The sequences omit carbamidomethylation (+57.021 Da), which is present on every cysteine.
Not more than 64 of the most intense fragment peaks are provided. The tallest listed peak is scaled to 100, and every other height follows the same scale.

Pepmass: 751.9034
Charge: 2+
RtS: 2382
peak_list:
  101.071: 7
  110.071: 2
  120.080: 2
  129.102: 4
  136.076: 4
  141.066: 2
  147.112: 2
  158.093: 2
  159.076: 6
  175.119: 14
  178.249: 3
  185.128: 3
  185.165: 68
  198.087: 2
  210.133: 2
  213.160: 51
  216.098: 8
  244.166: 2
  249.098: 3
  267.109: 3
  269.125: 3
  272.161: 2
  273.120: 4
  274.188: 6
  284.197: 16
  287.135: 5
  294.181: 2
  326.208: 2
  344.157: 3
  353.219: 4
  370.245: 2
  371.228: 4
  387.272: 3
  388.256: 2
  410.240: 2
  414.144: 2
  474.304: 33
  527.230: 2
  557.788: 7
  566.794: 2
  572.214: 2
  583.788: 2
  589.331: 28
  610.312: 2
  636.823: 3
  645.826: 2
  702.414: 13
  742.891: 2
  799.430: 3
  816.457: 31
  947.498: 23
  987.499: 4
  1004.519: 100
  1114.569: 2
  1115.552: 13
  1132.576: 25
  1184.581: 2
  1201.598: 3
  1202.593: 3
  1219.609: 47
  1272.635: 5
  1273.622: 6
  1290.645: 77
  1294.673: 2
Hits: {"VIASQGMNIDSIVR": "very high"}
Mass error: -0.0 ppm
Share of listed intensity explained: 93%
Bonds covered: 12 of 13
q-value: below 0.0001
Neutral mass: 1501.792 Da
Assignments:
* 175.12 = y1
* 274.19 = y2
* 387.27 = y3
* 474.30 = y4
* 589.33 = y5
* 702.41 = y6
* 816.46 = y7
* 947.50 = y8
* 1004.52 = y9
* 1132.58 = y10
* 566.79 = y10++
* 1219.61 = y11
* 610.31 = y11++
* 1290.65 = y12
* 645.83 = y12++
* 213.16 = b2
* 284.20 = b3
* 371.23 = b4
* 158.09 = y1-NH3
* 370.25 = y3-NH3
* 799.43 = y7-NH3
* 987.50 = y9-NH3
* 1114.57 = y10-H2O
* 1115.55 = y10-NH3
* 557.79 = y10-H2O++
* 1201.60 = y11-H2O
* 1202.59 = y11-NH3
* 1272.64 = y12-H2O
* 1273.62 = y12-NH3
* 636.82 = y12-H2O++
* 353.22 = b4-H2O
* 185.17 = a2
* 742.89 = precursor-H2O++
* 141.07 = int(AS-H2O)
* 159.08 = int(AS)
* 185.13 = int(IA)
* 198.09 = int(SQ-H2O)
* 216.10 = int(SQ)
* 269.13 = int(ASQ-H2O)
* 272.16 = int(IAS)
* 273.12 = int(SQG)
* 287.14 = int(ASQ)
* 344.16 = int(ASQG)
* 101.07 = Imm-Q

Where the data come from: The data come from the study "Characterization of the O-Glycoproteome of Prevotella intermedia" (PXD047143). Organism(s): Prevotella intermedia ATCC 25611 = DSM 20706. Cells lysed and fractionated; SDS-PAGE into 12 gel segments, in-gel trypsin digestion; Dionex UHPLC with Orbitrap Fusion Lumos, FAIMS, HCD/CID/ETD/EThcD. Conditions of this sample: strain: ATCC 25611. The enzyme used for digestion was trypsin. Recorded on Orbitrap Fusion Lumos.